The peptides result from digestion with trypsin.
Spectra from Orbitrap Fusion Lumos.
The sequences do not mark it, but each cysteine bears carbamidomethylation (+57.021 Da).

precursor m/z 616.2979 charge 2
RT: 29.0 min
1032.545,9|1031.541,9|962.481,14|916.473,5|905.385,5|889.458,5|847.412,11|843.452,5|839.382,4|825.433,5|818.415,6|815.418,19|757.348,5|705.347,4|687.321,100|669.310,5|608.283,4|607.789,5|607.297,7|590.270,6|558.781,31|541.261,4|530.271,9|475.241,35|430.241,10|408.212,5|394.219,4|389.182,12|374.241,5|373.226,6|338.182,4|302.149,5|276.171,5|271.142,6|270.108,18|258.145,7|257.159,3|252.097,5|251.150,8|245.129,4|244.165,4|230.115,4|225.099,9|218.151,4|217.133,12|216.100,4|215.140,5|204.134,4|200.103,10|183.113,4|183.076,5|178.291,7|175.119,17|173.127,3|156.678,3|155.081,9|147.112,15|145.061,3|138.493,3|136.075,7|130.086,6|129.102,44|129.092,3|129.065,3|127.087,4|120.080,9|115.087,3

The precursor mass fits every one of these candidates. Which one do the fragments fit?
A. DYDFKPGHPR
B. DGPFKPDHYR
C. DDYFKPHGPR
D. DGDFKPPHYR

DGPFKPDHYR, listed as B. Series b and y, matched ions: 2 for A, 12 for B, 2 for C and 6 for D.

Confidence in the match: 0.99
Ions assigned: 175.119 is y1+, 338.182 is y2+, 475.241 is y3+, 590.270 is y4+, 687.321 is y5+, 815.418 is y6+, 408.212 is y6++, 962.481 is y7+, 530.271 is y8++, 558.781 is y9++, 270.108 is b3+, 757.348 is b7+, 669.310 is y5-H2O+, 252.097 is b3-H2O+, 145.061 is a2+, 607.297 is parent-H2O++, 607.789 is parent-NH3++, 127.087 is int GP-CO, 155.081 is int GP, 217.133 is int PF-CO, 245.129 is int PF, 276.171 is int FK, 302.149 is int GPF, 430.241 is int GPFK, 120.080 is imm F, 136.075 is imm Y